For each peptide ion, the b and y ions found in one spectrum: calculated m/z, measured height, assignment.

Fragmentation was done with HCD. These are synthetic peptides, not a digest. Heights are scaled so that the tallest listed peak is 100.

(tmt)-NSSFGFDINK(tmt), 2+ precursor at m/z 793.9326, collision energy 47
344.21 (100)(b1) 376.28 (51)(y1)
431.25 (65)(b2) 518.28 (56)(b3)
603.40 (16)(y3) 665.35 (18)(b4)
718.43 (6)(y4) 722.37 (25)(b5)
869.44 (6)(b6) 984.46 (27)(b7)

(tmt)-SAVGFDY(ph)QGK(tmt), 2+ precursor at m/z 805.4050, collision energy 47
317.20 (92)(b1) 376.28 (22)(y1)
388.24 (100)(b2) 433.30 (34)(y2)
487.31 (31)(b3) 544.33 (33)(b4)
561.36 (9)(y3) 691.40 (7)(b5)
804.39 (7)(y4) 806.42 (33)(b6)
919.41 (3)(y5)

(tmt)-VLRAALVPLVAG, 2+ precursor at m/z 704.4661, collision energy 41
147.08 (8)(y2) 246.14 (4)(y3)
329.24 (5)(b1) 427.29 (31)(b6^2+)
442.32 (3)(b2) 456.28 (3)(y5)
476.83 (52)(b7^2+) 525.36 (100)(b8^2+)
581.90 (53)(b9^2+) 598.42 (5)(b3)
631.43 (7)(b10^2+) 666.95 (2)(b11^2+)
669.46 (2)(b4) 740.50 (10)(b5)
853.58 (41)(b6) 952.65 (52)(b7)
1049.70 (3)(b8) 1079.69 (3)(y11)
1162.79 (22)(b9)

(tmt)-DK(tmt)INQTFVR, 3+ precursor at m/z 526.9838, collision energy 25
175.12 (88)(y1) 345.20 (25)(b1)
351.73 (19)(b2^2+) 408.27 (31)(b3^2+)
465.29 (19)(b4^2+) 522.30 (50)(y4)
529.32 (31)(b5^2+) 579.85 (44)(b6^2+)
617.88 (50)(y8^2+) 650.36 (12)(y5)
653.38 (94)(b7^2+) 702.92 (100)(b8^2+)
764.40 (19)(y6) 877.49 (12)(y7)

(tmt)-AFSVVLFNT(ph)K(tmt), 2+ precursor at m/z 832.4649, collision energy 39
301.21 (47)(b1) 376.28 (100)(y1)
448.28 (31)(b2) 535.31 (55)(b3)
634.38 (62)(b4) 733.44 (74)(b5)
846.53 (39)(b6) 993.60 (13)(b7)
1107.64 (11)(b8)

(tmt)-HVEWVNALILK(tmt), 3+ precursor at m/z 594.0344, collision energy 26
301.73 (2)(y3^2+) 376.28 (26)(y1)
391.21 (9)(b4^2+) 440.75 (10)(b5^2+)
466.30 (1)(b2) 489.36 (57)(y2)
497.77 (43)(b6^2+) 533.29 (100)(b7^2+)
589.83 (19)(b8^2+) 595.34 (6)(b3)
602.44 (40)(y3) 646.37 (3)(b9^2+)
715.53 (13)(y4) 781.42 (6)(b4)
786.57 (4)(y5) 880.49 (8)(b5)
900.61 (5)(y6) 994.53 (2)(b6)
1065.57 (7)(b7) 1178.65 (6)(b8)

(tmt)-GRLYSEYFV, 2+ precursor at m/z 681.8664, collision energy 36
118.09 (5)(y1) 265.15 (29)(y2)
360.22 (3)(b4^2+) 403.74 (7)(b5^2+)
428.22 (1)(y3) 443.29 (4)(b2)
468.26 (100)(b6^2+) 549.79 (65)(b7^2+)
623.33 (36)(b8^2+) 719.44 (2)(b4)
806.47 (3)(b5) 935.51 (42)(b6)
1098.58 (25)(b7) 1245.65 (4)(b8)

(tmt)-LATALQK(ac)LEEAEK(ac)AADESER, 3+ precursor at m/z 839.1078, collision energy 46
175.12 (39)(y1) 304.16 (7)(y2)
343.25 (32)(b1) 391.19 (25)(y3)
414.29 (28)(b2) 499.32 (22)(b7^2+)
515.34 (48)(b3) 520.24 (48)(y4)
586.38 (100)(b4) 635.26 (10)(y5)
699.46 (54)(b5) 706.30 (17)(y6)
777.34 (28)(y7) 827.52 (56)(b6)
947.44 (12)(y8) 997.62 (13)(b7)
1076.49 (8)(y9) 1147.52 (8)(y10)

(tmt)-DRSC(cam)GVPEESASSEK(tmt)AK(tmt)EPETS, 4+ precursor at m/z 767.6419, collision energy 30
106.05 (2)(y1) 207.10 (3)(y2)
251.15 (7)(b2^2+) 294.67 (7)(b3^2+)
345.20 (10)(b1) 374.68 (7)(b4^2+)
403.19 (31)(b5^2+) 433.19 (31)(y4)
452.73 (100)(b6^2+) 501.26 (11)(b7^2+)
562.24 (8)(y5) 565.78 (48)(b8^2+)
630.30 (48)(b9^2+) 673.81 (18)(b10^2+)
693.35 (28)(b15^3+) 709.33 (25)(b11^2+)
717.02 (14)(b16^3+) 722.04 (79)(y16^3+)
738.92 (6)(y9^2+) 752.85 (16)(b12^2+)
782.44 (13)(y10^2+) 796.36 (6)(b13^2+)
825.95 (28)(y11^2+) 827.41 (11)(y19^3+)
836.11 (18)(b17^3+) 860.89 (15)(b14^2+)
879.12 (39)(b18^3+) 904.45 (43)(b6)
904.99 (44)(y13^2+) 908.46 (11)(y21^3+)
919.49 (9)(y6) 969.51 (38)(y14^2+)
990.53 (11)(y7) 1034.03 (8)(y15^2+)
1082.55 (76)(y16^2+) 1240.61 (6)(y19^2+)

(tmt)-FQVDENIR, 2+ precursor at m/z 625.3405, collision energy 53
175.12 (100)(y1) 266.15 (2)(y4^2+)
288.20 (15)(y2) 377.24 (80)(b1)
402.25 (20)(y3) 505.30 (74)(b2)
531.29 (25)(y4) 604.37 (10)(b3)
646.32 (3)(y5) 719.39 (35)(b4)
848.44 (3)(b5)

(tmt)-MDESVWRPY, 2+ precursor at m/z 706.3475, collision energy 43
182.08 (3)(y1) 279.13 (84)(y2)
361.21 (24)(b1) 435.24 (10)(y3)
476.24 (61)(b2) 567.28 (17)(b7^2+)
605.28 (46)(b3) 615.81 (3)(b8^2+)
621.31 (9)(y4) 692.31 (100)(b4)
720.38 (6)(y5) 791.38 (59)(b5)
807.41 (25)(y6) 936.46 (34)(y7)
977.46 (12)(b6) 1051.48 (10)(y8)

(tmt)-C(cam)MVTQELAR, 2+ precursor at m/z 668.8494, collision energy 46
175.12 (100)(y1) 246.16 (12)(y2)
359.24 (21)(y3) 390.20 (82)(b1)
488.28 (5)(y4) 521.24 (81)(b2)
616.34 (6)(y5) 620.31 (54)(b3)
717.39 (7)(y6) 721.36 (29)(b4)
816.46 (5)(y7) 849.42 (22)(b5)
947.50 (7)(y8) 978.46 (11)(b6)

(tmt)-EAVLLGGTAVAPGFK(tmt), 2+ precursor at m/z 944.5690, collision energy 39
359.21 (22)(b1) 376.28 (25)(y1)
430.25 (43)(b2) 523.34 (7)(y2)
529.32 (59)(b3) 580.37 (6)(y3)
642.40 (54)(b4) 677.42 (100)(y4)
748.46 (33)(y5) 755.49 (25)(b5)
812.51 (9)(b6) 847.52 (10)(y6)
869.53 (6)(b7) 918.56 (4)(y7)
970.58 (10)(b8) 1041.61 (10)(b9)
1133.65 (13)(y10) 1140.68 (11)(b10)
1211.72 (11)(b11) 1246.74 (5)(y11)
1359.82 (4)(y12)